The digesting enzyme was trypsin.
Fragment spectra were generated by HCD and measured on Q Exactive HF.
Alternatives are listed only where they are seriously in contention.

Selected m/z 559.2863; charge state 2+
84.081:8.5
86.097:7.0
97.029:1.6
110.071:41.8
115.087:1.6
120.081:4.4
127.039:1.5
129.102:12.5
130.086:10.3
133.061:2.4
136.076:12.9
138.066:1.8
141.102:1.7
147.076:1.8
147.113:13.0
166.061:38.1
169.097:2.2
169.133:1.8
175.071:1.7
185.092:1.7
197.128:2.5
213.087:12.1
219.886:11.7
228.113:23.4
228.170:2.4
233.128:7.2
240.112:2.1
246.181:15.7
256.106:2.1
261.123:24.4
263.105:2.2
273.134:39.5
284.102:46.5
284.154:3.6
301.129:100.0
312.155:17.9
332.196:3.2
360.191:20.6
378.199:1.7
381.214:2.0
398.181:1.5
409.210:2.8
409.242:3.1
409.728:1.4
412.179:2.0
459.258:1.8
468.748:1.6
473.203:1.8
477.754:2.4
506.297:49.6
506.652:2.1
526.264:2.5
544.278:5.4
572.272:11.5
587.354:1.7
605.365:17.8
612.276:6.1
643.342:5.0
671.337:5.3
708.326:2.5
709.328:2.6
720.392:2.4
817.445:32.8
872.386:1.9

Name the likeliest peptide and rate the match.
YHPDVPYVK
P(correct): 99%

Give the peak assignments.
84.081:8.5 K-NH3 immonium
86.097:7.0 ?
97.029:1.6 ?
110.071:41.8 H immonium
115.087:1.6 ?
120.081:4.4 ?
127.039:1.5 ?
129.102:12.5 y_1-H2O+
130.086:10.3 y_1-NH3+
133.061:2.4 ?
136.076:12.9 Y immonium
138.066:1.8 ?
141.102:1.7 ?
147.076:1.8 ?
147.113:13.0 y_1+
166.061:38.1 ?
169.097:2.2 ?
169.133:1.8 internal VP-CO
175.071:1.7 ?
185.092:1.7 internal PD-CO
197.128:2.5 internal VP
213.087:12.1 internal PD
219.886:11.7 ?
228.113:23.4 ?
228.170:2.4 y_2-H2O+
233.128:7.2 internal PY-CO
240.112:2.1 ?
246.181:15.7 y_2+
256.106:2.1 ?
261.123:24.4 internal PY
263.105:2.2 ?
273.134:39.5 a_2+
284.102:46.5 ?
284.154:3.6 ?
301.129:100.0 b_2+
312.155:17.9 internal PDV
332.196:3.2 ?
360.191:20.6 internal VPY
378.199:1.7 ?
381.214:2.0 ?
398.181:1.5 b_3+
409.210:2.8 internal PDVP
409.242:3.1 y_3+
409.728:1.4 ?
412.179:2.0 ?
459.258:1.8 internal VPYV
468.748:1.6 y_8-H2O++
473.203:1.8 ?
477.754:2.4 y_8++
506.297:49.6 y_4+
506.652:2.1 ?
526.264:2.5 ?
544.278:5.4 ?
572.272:11.5 internal PDVPY
587.354:1.7 ?
605.365:17.8 y_5+
612.276:6.1 b_5+
643.342:5.0 ?
671.337:5.3 internal PDVPYV
708.326:2.5 ?
709.328:2.6 b_6+
720.392:2.4 y_6+
817.445:32.8 y_7+
872.386:1.9 b_7+

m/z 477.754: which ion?
You are looking at y_8++ at m/z 477.754, which corresponds to the last 8 residues (HPDVPYVK), charge 2+.

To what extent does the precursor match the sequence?
The calculated value is m/z 559.2875, and the resulting error is -2.1 ppm.